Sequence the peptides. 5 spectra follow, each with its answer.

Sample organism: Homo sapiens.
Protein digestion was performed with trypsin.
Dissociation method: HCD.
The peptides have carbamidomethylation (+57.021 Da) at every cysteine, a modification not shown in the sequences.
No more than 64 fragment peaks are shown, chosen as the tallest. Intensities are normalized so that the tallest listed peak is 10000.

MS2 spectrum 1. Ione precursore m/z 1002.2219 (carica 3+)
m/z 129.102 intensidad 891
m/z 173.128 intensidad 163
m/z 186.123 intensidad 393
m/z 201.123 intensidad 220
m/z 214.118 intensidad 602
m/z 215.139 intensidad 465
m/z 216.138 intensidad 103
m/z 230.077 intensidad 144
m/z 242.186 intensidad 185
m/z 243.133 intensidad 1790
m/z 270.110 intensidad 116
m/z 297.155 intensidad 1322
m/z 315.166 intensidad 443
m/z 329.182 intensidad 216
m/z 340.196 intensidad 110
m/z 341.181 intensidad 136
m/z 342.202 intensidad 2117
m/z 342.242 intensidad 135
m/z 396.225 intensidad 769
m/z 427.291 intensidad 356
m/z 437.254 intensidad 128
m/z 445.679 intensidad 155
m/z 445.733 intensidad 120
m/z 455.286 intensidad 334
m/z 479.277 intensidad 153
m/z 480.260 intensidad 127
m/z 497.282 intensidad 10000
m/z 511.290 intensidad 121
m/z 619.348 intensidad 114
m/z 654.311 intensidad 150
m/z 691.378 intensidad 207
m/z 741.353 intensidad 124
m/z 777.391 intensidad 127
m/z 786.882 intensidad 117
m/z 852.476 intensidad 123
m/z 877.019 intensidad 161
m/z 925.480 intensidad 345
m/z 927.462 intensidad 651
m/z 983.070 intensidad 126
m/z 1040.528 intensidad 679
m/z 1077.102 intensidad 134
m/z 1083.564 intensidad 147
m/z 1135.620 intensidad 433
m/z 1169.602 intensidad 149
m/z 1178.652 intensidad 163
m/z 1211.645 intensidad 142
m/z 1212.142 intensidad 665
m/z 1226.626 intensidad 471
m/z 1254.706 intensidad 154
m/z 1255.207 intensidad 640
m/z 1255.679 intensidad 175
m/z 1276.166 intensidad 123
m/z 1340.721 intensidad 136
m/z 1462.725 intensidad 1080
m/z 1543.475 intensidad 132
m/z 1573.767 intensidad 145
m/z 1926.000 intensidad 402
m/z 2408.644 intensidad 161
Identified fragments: 497.28 y4, 741.35 y6 +ED, 927.46 y8 +SV, 1040.53 y9 +I, 1226.63 y11 +SV, 1077.10 y20++, 1211.65 y23++ +PGD, 243.13 b2 +IE, 342.20 b3 +V, 455.29 b4 +I, 852.48 b8, 983.07 b19++, 1254.71 b24++, 480.26 y4-NH3, 215.14 a2, 427.29 a4, 173.13 int(LS-CO), 201.12 int(LS), 242.19 int(IK), 270.11 int(PGD)
Candidate sequences:
- IEVIKPGDLGVDLTSKLSVISVEDPPQR - 90%

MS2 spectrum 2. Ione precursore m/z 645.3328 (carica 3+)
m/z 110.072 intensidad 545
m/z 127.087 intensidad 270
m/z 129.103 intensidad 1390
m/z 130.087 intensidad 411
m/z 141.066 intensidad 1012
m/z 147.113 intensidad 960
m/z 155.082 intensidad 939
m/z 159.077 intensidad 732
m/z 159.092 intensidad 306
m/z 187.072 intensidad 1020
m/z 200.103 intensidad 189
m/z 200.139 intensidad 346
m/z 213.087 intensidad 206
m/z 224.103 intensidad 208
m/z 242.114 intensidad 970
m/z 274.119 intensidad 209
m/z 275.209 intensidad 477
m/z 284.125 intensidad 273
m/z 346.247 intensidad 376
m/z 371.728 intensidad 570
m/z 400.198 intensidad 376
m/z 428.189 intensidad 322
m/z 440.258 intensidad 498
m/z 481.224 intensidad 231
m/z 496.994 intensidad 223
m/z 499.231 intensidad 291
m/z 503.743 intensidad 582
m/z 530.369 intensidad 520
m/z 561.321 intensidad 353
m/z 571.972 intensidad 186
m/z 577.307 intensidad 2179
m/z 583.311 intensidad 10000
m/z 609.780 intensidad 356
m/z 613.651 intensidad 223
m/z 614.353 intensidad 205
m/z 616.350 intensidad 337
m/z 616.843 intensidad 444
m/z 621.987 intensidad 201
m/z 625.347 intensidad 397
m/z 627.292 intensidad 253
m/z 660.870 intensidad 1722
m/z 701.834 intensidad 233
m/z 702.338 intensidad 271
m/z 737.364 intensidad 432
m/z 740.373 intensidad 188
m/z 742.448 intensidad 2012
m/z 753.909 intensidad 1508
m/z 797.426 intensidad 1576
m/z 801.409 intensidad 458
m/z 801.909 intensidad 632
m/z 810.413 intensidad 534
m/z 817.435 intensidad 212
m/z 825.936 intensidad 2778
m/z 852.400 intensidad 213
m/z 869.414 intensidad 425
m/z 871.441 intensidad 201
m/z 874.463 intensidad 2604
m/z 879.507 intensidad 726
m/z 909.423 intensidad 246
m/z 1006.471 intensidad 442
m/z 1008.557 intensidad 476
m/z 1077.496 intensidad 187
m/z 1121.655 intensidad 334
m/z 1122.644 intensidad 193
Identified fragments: 147.11 y1 +K, 275.21 y2 +K, 346.25 y3 +A, 530.37 y5 +AL, 742.45 y7 +PD, 371.73 y7++, 879.51 y8 +H, 440.26 y8++, 1008.56 y9 +E, 561.32 y10++ +L, 625.35 y11++ +Q, 660.87 y12++ +A, 753.91 y13++ +W, 797.43 y14++ +S, 825.94 y15++ +G, 874.46 y16++ +P, 583.31 y16+++, 187.07 b2 +AD, 284.13 b3 +P, 129.10 y1-H2O, 130.09 y1-NH3, 616.35 y11-H2O++, 616.84 y11-NH3++, 159.08 a2, 127.09 int(PG-CO), 155.08 int(PG), 200.10 int(AQ), 200.14 int(AK), 213.09 int(DP), 224.10 int(PGS-H2O), 242.11 int(PGS), 274.12 int(SW), 499.23 int(PGSWA), 627.29 int(PGSWAQ), 110.07 imm(H), 159.09 imm(W)
Candidate sequences:
- ADPGSWAQLEHPDALAKK - 99%

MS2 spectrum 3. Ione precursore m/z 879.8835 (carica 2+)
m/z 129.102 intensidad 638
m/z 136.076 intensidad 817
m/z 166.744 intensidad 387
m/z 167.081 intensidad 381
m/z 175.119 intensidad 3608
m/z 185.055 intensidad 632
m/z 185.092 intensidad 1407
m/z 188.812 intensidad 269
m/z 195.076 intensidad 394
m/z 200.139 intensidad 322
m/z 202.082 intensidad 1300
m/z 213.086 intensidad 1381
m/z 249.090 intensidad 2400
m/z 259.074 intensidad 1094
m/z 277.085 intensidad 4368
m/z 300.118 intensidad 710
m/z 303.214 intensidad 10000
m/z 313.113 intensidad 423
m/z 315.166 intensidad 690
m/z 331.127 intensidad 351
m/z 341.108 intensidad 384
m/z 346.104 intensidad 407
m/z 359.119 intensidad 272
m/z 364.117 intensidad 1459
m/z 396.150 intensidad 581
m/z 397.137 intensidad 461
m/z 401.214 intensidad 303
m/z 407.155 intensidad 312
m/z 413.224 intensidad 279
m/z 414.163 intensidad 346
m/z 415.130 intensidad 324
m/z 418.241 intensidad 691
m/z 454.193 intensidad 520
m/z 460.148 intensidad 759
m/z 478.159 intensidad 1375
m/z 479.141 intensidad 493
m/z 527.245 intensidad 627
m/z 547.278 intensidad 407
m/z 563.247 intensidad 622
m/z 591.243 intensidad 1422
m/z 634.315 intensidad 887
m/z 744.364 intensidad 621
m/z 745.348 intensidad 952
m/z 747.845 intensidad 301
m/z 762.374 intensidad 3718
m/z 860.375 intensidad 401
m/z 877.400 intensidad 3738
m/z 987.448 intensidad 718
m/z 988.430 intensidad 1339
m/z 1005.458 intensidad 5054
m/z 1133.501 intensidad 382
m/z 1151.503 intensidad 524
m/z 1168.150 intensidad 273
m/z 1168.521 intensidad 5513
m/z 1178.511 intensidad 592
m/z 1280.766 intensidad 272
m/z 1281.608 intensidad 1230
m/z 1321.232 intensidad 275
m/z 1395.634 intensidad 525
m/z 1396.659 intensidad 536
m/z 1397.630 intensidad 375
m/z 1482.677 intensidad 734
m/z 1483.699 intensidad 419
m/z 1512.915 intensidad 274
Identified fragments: 175.12 y1 +R, 303.21 y2 +K, 418.24 y3 +D, 547.28 y4 +E, 634.32 y5 +S, 762.37 y6 +Q, 877.40 y7 +D, 1005.46 y8 +Q, 1168.52 y9 +Y, 1281.61 y10 +L, 1482.68 y12 +SN, 277.09 b2 +M[+15.9949]E, 364.12 b3 +S, 478.16 b4 +N, 591.24 b5 +L, 401.21 y3-NH3, 744.36 y6-H2O, 745.35 y6-NH3, 860.38 y7-NH3, 987.45 y8-H2O, 988.43 y8-NH3, 1151.50 y9-NH3, 213.09 b2-CH4SO, 259.07 b2-H2O, 300.12 b3-CH4SO, 346.10 b3-H2O, 414.16 b4-CH4SO, 460.15 b4-H2O, 527.25 b5-CH4SO, 249.09 a2, 563.25 a5, 202.08 int(SN), 313.11 int(ESN-H2O), 315.17 int(SNL), 331.13 int(ESN), 407.16 int(YQD), 136.08 imm(Y)
Candidate sequences:
- M[+15.9949]ESNLYQDQSEDKR - 99%

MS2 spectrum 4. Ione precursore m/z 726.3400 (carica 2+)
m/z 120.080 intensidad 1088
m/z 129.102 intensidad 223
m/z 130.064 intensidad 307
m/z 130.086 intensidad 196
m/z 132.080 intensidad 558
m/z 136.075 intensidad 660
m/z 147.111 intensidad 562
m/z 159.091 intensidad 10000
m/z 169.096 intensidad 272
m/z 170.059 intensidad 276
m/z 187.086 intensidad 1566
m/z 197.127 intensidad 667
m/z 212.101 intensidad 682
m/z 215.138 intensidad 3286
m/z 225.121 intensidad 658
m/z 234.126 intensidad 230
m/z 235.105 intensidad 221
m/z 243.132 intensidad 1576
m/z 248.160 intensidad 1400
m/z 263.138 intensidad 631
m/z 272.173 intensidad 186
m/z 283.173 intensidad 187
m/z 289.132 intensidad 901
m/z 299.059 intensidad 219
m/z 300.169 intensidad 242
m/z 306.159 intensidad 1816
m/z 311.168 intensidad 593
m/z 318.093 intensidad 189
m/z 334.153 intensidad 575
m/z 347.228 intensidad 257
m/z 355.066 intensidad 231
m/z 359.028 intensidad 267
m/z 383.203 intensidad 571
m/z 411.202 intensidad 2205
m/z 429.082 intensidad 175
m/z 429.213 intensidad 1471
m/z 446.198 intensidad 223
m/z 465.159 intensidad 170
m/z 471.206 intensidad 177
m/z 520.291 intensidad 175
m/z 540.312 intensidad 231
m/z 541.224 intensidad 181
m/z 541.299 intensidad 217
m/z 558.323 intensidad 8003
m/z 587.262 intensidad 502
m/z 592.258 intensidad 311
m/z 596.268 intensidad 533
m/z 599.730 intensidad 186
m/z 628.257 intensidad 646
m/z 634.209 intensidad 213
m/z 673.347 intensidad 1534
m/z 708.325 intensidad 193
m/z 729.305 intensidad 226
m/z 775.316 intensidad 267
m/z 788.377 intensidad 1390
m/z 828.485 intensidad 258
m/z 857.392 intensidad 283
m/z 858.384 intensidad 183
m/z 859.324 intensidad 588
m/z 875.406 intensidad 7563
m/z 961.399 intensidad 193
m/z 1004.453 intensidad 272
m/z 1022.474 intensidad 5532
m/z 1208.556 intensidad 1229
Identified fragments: 147.11 y1 +K, 248.16 y2 +T, 347.23 y3 +V, 558.32 y5 +PN, 673.35 y6 +D, 788.38 y7 +D, 875.41 y8 +S, 1022.47 y9 +F, 1208.56 y10 +W, 243.13 b2 +EL, 429.21 b3 +W, 129.10 y1-H2O, 130.09 y1-NH3, 540.31 y5-H2O, 541.30 y5-NH3, 857.39 y8-H2O, 858.38 y8-NH3, 596.27 y10-NH3++, 225.12 b2-H2O, 411.20 b3-H2O, 215.14 a2, 212.10 int(PN), 235.11 int(FS), 272.17 int(LW-CO), 300.17 int(LW), 306.16 int(WF-CO), 311.17 int(PNV), 318.09 int(SDD), 334.15 int(WF), 465.16 int(FSDD), 120.08 imm(F), 159.09 imm(W)
Candidate sequences:
- ELWFSDDPNVTK selected as M+1 - 90%

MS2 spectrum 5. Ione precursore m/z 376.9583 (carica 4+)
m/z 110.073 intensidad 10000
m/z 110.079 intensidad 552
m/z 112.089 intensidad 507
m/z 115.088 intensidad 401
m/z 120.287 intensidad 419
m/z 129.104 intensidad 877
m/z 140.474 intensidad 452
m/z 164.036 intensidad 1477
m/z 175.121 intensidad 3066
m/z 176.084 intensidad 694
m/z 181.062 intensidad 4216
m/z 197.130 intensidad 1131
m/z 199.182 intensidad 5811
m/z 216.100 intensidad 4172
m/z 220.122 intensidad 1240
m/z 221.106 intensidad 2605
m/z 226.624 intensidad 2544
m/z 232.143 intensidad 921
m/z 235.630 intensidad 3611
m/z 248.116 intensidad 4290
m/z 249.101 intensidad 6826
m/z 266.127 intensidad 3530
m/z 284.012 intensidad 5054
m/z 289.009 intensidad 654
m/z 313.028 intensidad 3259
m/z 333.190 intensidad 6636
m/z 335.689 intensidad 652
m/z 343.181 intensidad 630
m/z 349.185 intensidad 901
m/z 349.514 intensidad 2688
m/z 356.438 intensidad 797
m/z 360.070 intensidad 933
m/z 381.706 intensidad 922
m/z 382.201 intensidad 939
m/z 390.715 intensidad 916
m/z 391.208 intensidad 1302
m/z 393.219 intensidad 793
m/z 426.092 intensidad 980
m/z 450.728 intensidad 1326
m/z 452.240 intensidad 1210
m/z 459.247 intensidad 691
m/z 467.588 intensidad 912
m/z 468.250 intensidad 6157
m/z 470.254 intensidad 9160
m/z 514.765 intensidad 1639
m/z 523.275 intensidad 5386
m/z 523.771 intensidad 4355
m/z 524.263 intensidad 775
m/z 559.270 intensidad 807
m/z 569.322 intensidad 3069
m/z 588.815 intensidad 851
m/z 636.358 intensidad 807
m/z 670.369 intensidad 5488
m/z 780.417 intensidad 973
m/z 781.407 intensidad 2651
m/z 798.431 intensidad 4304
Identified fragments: 175.12 y1 +R, 232.14 y2 +G, 333.19 y3 +T, 470.25 y4 +H, 235.63 y4++, 569.32 y5 +V, 670.37 y6 +T, 335.69 y6++, 798.43 y7 +Q, 468.25 y8++ +H, 216.10 b2 +SQ, 452.24 y4-H2O, 226.62 y4-H2O++, 780.42 y7-H2O, 781.41 y7-NH3, 390.72 y7-H2O++, 391.21 y7-NH3++, 459.25 y8-H2O++, 523.28 y9-H2O++, 523.77 y9-NH3++, 636.36 y11-H2O++, 266.13 int(QH), 110.07 imm(H), 112.09 imm(R-NH3)
Candidate sequences:
- SQLIQHQTVHTGR - 99%